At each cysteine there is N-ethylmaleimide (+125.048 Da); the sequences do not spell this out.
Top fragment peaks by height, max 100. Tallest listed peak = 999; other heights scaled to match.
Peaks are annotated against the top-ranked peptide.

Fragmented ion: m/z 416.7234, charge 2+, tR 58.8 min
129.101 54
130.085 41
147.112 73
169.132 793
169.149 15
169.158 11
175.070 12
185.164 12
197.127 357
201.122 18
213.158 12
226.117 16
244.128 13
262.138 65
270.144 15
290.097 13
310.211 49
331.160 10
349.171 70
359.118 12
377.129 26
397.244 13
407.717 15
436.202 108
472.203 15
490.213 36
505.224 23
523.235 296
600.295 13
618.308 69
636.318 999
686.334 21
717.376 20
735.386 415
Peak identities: 129.101 is y1-H2O, 130.085 is y1-NH3, 147.112 is y1, 169.132 is a2, 175.070 is internal-SS, 185.164 is internal-VL-CO, 197.127 is b2, 201.122 is internal-LS, 213.158 is internal-VL, 244.128 is y2-H2O, 262.138 is y2, 290.097 is internal-SSD, 310.211 is b3, 331.160 is y3-H2O, 349.171 is y3, 377.129 is internal-SSSD, 397.244 is b4, 407.717 is prec-H2O^2, 436.202 is y4, 505.224 is y5-H2O, 523.235 is y5, 618.308 is y6-H2O, 636.318 is y6, 686.334 is b7, 717.376 is y7-H2O, 735.386 is y7
Peptide: PVLSSSDK
Est. probability: 99%
Alternatives: none
Modifications: none | Intensity explained: 96% | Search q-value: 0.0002

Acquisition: Organisms in this study: Yarrowia lipolytica and Rhodotorula toruloides. Sample conditions: strain: IFO0880; material: cells; method: label-free data-dependent acquisition, Orbitrap Fusion Lumos. Digested with trypsin. Frag. method: HCD.